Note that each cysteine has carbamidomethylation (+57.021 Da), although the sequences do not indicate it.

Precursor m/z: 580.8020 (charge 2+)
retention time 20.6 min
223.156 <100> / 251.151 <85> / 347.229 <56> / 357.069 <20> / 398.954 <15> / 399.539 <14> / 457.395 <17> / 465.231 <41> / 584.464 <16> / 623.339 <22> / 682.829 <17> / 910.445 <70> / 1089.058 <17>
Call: HLTGEFEK[Lactyl]K (unlikely)
What each peak is:
347.229 → y2
623.339 → y4
910.445 → y7
251.151 → b2
223.156 → a2

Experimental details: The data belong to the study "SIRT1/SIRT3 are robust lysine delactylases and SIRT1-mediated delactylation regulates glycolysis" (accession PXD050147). The sample originates from Homo sapiens. Conditions of this sample: strain: HepG2; material: cells; health: hepatoblastoma; genotype: SIRT1 knockout; extract: lysine lactylation peptide enrichment (pan anti-Kla). The sample was digested using trypsin. MS/MS on Q Exactive HF, fragmentation by HCD.